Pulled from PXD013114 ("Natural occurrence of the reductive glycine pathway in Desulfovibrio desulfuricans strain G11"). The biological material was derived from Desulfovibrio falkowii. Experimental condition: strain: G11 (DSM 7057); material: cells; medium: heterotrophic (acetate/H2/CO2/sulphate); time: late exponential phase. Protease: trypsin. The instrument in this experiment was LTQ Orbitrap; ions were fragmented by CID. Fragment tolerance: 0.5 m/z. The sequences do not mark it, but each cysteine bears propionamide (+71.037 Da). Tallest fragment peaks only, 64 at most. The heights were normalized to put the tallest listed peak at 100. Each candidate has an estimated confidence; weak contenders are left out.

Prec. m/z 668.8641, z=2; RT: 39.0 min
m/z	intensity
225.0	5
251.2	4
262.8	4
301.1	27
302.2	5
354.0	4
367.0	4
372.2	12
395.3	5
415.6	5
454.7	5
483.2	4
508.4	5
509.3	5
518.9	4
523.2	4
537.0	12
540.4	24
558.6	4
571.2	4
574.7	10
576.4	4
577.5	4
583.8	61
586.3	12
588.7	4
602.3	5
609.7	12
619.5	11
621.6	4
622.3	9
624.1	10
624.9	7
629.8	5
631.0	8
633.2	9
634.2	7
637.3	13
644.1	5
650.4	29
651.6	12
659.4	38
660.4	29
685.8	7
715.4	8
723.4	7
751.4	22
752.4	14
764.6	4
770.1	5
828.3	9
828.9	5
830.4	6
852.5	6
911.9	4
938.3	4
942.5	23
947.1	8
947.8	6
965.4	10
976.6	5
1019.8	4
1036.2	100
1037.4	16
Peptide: AVSHNLETLAPGK - 99%
Modifications: none
Molecular formula: C58H97N17O19
Calculated mass: 1335.7147 Da
Source protein: aminomethyltransferase (gcvT, A0ABQ0E9A7)
Interpreted peaks:
  301.1 y3
  372.2 y4
  586.3 y6
  715.4 y7
  942.5 y9
  540.4 y10(2+)
  583.8 y11(2+)
  395.3 b4
  622.3 b6
  751.4 b7
  965.4 b9
  574.7 y11-18(2+)
  659.4 prec-18(2+)
  752.4 b7 13C